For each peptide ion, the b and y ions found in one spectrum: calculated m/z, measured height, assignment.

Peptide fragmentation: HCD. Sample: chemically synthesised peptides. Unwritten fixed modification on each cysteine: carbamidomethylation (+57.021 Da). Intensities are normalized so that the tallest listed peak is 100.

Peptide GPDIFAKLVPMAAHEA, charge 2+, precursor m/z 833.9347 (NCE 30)
* 155.081 = 21 b2
* 270.108 = 36 b3
* 356.156 = 50 y3
* 383.193 = 14 b4
* 427.194 = 14 y4
* 498.231 = 7 y5
* 601.298 = 14 b6
* 724.890 = 14 b14^2
* 726.324 = 79 y7
* 729.393 = 100 b7
* 789.411 = 21 b15^2
* 825.392 = 29 y8
* 842.477 = 21 b8
* 938.476 = 21 y9
* 941.545 = 43 b9
* 1066.571 = 21 y10
* 1137.609 = 21 y11
* 1240.676 = 7 b12
* 1284.677 = 14 y12
* 1311.713 = 29 b13

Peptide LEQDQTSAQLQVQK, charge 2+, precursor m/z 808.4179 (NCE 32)
* 147.113 = 30 y1
* 243.134 = 73 b2
* 275.171 = 51 y2
* 371.193 = 29 b3
* 374.240 = 77 y3
* 451.259 = 2 y8^2
* 486.219 = 26 b4
* 502.298 = 63 y4
* 565.812 = 1 y10^2
* 614.278 = 14 b5
* 615.382 = 64 y5
* 687.355 = 5 y12^2
* 715.326 = 9 b6
* 743.441 = 40 y6
* 802.358 = 3 b7
* 814.478 = 56 y7
* 873.395 = 5 b8
* 901.510 = 100 y8
* 1001.453 = 8 b9
* 1002.558 = 99 y9
* 1130.616 = 27 y10
* 1242.596 = 2 b11
* 1245.643 = 52 y11
* 1373.702 = 12 y12
* 1502.745 = 2 y13

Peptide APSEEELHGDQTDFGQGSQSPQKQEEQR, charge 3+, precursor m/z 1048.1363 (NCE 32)
* 169.097 = 24 b2
* 175.119 = 30 y1
* 256.129 = 8 b3
* 303.178 = 72 y2
* 385.172 = 14 b4
* 409.212 = 4 y6^2
* 432.220 = 30 y3
* 514.214 = 18 b5
* 521.767 = 56 y8^2
* 561.263 = 40 y4
* 565.283 = 30 y9^2
* 597.257 = 2 b11^2
* 629.313 = 8 y10^2
* 643.257 = 36 b6
* 672.829 = 22 y11^2
* 689.321 = 58 y5
* 701.339 = 36 y12^2
* 705.294 = 24 b13^2
* 756.341 = 34 b7
* 765.369 = 12 y13^2
* 778.829 = 4 b14^2
* 793.880 = 30 y14^2
* 807.339 = 8 b15^2
* 817.416 = 44 y6
* 867.414 = 70 y15^2
* 893.400 = 54 b8
* 899.879 = 6 b17^2
* 924.927 = 14 y16^2
* 943.395 = 4 b18^2
* 945.475 = 12 y7
* 950.421 = 10 b9
* 975.451 = 12 y17^2
* 1007.425 = 6 b19^2
* 1039.480 = 24 y18^2
* 1065.448 = 18 b10
* 1096.994 = 14 y19^2
* 1125.505 = 92 y20^2
* 1129.560 = 64 y9
* 1193.507 = 12 b11
* 1194.034 = 100 y21^2
* 1250.576 = 26 y22^2
* 1257.618 = 18 y10
* 1291.573 = 4 b24^2
* 1294.555 = 6 b12
* 1315.097 = 12 y23^2
* 1344.650 = 14 y11
* 1401.672 = 34 y12
* 1409.582 = 28 b13
* 1420.616 = 4 b26^2
* 1487.656 = 22 y26^2
* 1529.730 = 4 y13
* 1556.650 = 14 b14
* 1586.752 = 12 y14
* 1613.671 = 8 b15
* 1733.820 = 8 y15
* 1741.730 = 6 b16

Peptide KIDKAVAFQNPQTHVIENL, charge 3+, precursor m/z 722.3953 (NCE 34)
* 132.102 = 100 y1
* 242.186 = 23 b2
* 246.145 = 63 y2
* 357.213 = 47 b3
* 375.187 = 13 y3
* 437.263 = 13 b8^2
* 485.308 = 40 b4
* 501.293 = 10 b9^2
* 556.345 = 40 b5
* 558.314 = 23 b10^2
* 655.414 = 63 b6
* 721.394 = 10 b13^2
* 724.399 = 10 y6
* 726.451 = 67 b7
* 789.923 = 33 b14^2
* 805.420 = 43 y14^2
* 825.446 = 50 y7
* 839.457 = 50 b15^2
* 873.519 = 57 b8
* 895.999 = 13 b16^2
* 960.521 = 27 b17^2
* 1001.578 = 37 b9
* 1050.558 = 43 y9
* 1115.621 = 33 b10
* 1441.780 = 10 b13

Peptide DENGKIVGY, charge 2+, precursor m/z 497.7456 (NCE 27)
* 182.081 = 70 y1
* 239.103 = 100 y2
* 245.077 = 68 b2
* 338.171 = 11 y3
* 359.120 = 7 b3
* 375.711 = 1 y7^2
* 416.141 = 6 b4
* 451.255 = 3 y4
* 544.236 = 12 b5
* 579.350 = 7 y5
* 636.372 = 37 y6
* 657.320 = 33 b6
* 750.414 = 88 y7
* 756.389 = 51 b7
* 813.410 = 19 b8

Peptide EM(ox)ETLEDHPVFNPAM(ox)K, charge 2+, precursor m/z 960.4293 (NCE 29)
* 147.113 = 15 y1
* 277.085 = 30 b2
* 294.148 = 60 y2
* 365.185 = 9 y3
* 406.128 = 17 b3
* 462.238 = 100 y4
* 507.176 = 6 b4
* 528.768 = 6 y9^2
* 576.281 = 23 y5
* 723.349 = 23 y6
* 729.814 = 19 b12^2
* 757.869 = 15 y13^2
* 822.390 = 28 y14^2
* 864.329 = 9 b7
* 1001.388 = 40 b8
* 1056.530 = 40 y9
* 1171.556 = 30 y10
* 1197.509 = 11 b10
* 1300.599 = 26 y11
* 1344.578 = 11 b11
* 1413.683 = 11 y12
* 1458.621 = 49 b12
* 1643.773 = 6 y14

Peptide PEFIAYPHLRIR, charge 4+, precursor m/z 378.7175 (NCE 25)
* 175.119 = 2 y1
* 227.103 = 8 b2
* 264.505 = 9 y6^3
* 279.198 = 1 y4^2
* 318.859 = 1 y7^3
* 347.727 = 10 y5^2
* 374.171 = 12 b3
* 396.254 = 100 y6^2
* 477.785 = 17 y7^2
* 487.255 = 8 b4
* 513.304 = 19 y8^2
* 557.388 = 2 y4
* 558.292 = 11 b5
* 569.846 = 3 y9^2

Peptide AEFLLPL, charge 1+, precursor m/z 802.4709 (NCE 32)
* 201.087 = 20 b2
* 229.155 = 37 y2
* 342.239 = 12 y3
* 348.155 = 100 b3
* 455.323 = 4 y4
* 461.239 = 41 b4
* 574.324 = 5 b5